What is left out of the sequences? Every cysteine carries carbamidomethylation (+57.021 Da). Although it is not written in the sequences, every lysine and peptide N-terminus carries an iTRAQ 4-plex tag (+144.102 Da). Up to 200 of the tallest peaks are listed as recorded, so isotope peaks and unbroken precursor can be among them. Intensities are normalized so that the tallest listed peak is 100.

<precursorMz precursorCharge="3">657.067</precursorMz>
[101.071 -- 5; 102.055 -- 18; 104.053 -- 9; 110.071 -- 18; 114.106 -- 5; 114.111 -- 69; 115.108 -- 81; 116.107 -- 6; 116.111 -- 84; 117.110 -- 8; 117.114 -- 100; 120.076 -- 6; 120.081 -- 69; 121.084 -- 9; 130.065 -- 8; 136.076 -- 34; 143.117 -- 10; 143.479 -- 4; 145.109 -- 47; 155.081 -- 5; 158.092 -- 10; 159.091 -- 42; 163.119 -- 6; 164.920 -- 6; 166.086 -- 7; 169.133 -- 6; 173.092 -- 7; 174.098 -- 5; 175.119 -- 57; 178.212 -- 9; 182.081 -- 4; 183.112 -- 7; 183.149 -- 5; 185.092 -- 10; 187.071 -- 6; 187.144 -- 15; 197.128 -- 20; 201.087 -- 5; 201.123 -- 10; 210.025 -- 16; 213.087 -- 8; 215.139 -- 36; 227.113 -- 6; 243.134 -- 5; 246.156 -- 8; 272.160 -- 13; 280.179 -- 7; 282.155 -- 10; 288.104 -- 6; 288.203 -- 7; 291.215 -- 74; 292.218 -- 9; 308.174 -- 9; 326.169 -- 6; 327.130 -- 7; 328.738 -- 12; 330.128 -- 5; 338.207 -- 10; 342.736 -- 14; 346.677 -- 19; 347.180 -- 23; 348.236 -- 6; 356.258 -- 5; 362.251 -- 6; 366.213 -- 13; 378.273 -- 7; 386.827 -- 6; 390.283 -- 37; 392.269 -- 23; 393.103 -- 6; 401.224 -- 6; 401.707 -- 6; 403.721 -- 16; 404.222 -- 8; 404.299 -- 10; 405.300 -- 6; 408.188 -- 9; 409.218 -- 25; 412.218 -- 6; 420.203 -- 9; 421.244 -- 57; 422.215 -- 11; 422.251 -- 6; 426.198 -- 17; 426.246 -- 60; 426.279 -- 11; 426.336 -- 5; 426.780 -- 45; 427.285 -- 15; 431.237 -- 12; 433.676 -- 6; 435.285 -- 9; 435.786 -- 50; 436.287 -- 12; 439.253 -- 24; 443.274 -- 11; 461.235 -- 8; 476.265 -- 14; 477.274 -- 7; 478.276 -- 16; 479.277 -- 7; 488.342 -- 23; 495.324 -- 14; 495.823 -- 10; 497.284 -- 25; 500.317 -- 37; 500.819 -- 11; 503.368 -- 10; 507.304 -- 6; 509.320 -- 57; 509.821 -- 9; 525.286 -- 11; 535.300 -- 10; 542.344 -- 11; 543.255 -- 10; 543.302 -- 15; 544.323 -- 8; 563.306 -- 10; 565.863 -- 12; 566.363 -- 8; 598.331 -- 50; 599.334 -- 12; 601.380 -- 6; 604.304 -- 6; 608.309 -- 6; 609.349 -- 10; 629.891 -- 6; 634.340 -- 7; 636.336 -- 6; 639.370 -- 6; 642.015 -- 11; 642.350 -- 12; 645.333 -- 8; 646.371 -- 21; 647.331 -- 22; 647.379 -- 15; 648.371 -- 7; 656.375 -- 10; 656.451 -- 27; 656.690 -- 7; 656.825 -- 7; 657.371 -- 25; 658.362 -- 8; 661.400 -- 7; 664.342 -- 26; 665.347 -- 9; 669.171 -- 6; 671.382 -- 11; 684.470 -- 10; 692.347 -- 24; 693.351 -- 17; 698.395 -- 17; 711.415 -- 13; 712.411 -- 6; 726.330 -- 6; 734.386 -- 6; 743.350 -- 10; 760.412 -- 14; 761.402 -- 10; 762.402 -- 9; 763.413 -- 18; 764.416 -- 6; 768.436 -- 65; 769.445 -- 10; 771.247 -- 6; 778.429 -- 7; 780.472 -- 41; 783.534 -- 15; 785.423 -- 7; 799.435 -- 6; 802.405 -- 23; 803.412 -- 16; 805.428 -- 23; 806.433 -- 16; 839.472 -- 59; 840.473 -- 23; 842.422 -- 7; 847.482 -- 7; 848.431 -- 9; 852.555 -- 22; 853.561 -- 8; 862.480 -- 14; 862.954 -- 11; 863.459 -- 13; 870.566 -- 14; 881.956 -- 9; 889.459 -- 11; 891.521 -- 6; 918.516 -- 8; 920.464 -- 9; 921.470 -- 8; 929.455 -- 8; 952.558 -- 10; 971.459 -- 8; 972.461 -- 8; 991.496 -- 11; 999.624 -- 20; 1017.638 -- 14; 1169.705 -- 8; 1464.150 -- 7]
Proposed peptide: AKPVVSFIAGITAPPGR [99%]
Chemical formula: C86[13C]6H153N23[15N]2O22 | Monoisotopic mass: 1968.1764 Da | Share of listed intensity explained: 43% | Backbone bonds with an ion: 12 of 16 | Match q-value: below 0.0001 | From protein: Succinate--CoA ligase [ADP/GDP-forming] subunit alpha, mitochondrial (Suclg1, Q9WUM5) | Position in protein: 279-295 | Measured neutral mass: 1968.179 Da
Peaks accounted for: 114.106 is reporter ion | 114.111 is reporter ion | 115.108 is reporter ion | 116.107 is reporter ion | 116.111 is reporter ion | 117.110 is reporter ion | 117.114 is reporter ion | 120.081 is imm F | 121.084 is imm F isotope | 145.109 is intact tag | 158.092 is y1-NH3 | 175.119 is y1 | 272.160 is int GIT | 342.736 is b4^2+ | 392.269 is b5^2+ | 409.218 is y4-NH3 | 426.246 is y4 | 426.780 is b6-H2O^2+ | 427.285 is b6-H2O^2+ isotope | 435.786 is b6^2+ | 436.287 is b6^2+ isotope | 488.342 is b2 | 497.284 is y5 | 500.317 is b7-H2O^2+ | 500.819 is b7-H2O^2+ isotope | 509.320 is b7^2+ | 509.821 is b7^2+ isotope | 565.863 is b8^2+ | 566.363 is b8^2+ isotope | 598.331 is y6 | 599.334 is y6 isotope | 601.380 is b9^2+ | 629.891 is b10^2+ | 684.470 is b4 | 711.415 is y7 | 768.436 is y8 | 769.445 is y8 isotope | 783.534 is b5 | 839.472 is y9 | 840.473 is y9 isotope | 852.555 is b6-H2O | 853.561 is b6-H2O isotope | 870.566 is b6 | 952.558 is y10 | 999.624 is b7-H2O | 1017.638 is b7

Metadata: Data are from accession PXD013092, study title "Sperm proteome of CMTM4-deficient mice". Origin (species): Mus musculus. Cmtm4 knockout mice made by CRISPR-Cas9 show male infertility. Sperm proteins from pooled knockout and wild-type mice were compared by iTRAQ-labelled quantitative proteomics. Sample details: material: sperm; itraq mix: Cmtm4 knockout and wild type. Proteins were digested with trypsin. The peptides were measured on Q Exactive.